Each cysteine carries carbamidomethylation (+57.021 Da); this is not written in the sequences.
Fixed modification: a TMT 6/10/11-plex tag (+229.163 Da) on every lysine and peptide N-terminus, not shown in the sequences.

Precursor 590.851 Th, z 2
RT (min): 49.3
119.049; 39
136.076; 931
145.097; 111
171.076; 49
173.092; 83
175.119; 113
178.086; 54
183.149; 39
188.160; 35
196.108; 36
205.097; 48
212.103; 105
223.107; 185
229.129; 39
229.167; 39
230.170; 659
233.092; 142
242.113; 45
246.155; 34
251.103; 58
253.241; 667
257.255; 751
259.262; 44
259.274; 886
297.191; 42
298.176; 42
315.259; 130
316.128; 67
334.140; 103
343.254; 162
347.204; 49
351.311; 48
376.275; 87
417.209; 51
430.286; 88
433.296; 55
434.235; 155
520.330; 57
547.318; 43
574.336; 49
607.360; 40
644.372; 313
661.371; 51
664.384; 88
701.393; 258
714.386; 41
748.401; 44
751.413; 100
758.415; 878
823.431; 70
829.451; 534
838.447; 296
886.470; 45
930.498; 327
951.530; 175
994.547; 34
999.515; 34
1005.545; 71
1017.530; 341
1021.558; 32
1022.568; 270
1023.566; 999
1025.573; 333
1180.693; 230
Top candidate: LSSGSSGK (0.90)
Modifications: only the fixed ones; Intensity explained: 18%; Backbone bonds with an ion: 7 of 7; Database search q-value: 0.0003; Organism: Mytilus galloprovincialis; Precursor neutral mass: 1179.687 Da; Residues the ladder does not order: none
Identified fragments: 230.170 -> intact tag | 838.447 -> y7 | 1180.693 -> parent | 343.254 -> b1 | 315.259 -> a1 | 751.413 -> y6 | 664.384 -> y5 | 430.286 -> b2 | 376.275 -> y1 | 520.330 -> y3 | 433.296 -> y2 | 661.371 -> b5 | 574.336 -> b4 | 748.401 -> b6 | 607.360 -> y4

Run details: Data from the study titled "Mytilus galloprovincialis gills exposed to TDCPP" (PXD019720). The sample is from Mytilus galloprovincialis. Experimental condition: run type: fraction series; material: gills; mixed conditions: control, solvent control (acetone) and TDCPP 10 µg/L at 7 and 28 days; extract: high pH reversed-phase peptide fraction; fraction: fraction 6. Protein cleavage by trypsin. Instrument for these spectra: LTQ Orbitrap Elite.